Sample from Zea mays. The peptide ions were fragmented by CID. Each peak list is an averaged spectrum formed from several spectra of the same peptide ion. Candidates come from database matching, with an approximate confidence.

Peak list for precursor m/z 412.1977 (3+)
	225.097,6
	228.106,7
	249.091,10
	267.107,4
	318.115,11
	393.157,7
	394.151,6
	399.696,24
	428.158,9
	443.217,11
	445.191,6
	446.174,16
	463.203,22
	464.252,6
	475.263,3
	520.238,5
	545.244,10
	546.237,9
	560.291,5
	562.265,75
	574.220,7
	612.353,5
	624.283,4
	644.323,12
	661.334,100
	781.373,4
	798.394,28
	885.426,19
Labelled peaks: y3 +QC(cam)R at 463.203, y4 +V at 562.265, y5 +V at 661.334, y6 +H at 798.394, y6 2+ at 399.696, y7 +S at 885.426, y7 2+ at 443.217, b4 at 574.220, y2-NH3 at 318.115, y3-H2O at 445.191, y3-NH3 at 446.174, y4-NH3 at 545.244, y5-NH3 at 644.323, y6-NH3 at 781.373, a4 at 546.237, internal SH at 225.097, internal HVVQ at 464.252
Top candidate: YWSHVVQC(cam)R (99%)
Mods: carbamidomethylation on C8
Explained intensity: 85%
Bonds covered: 5 of 8
Residues whose order the peaks leave open: Y1-W2, Q7-R9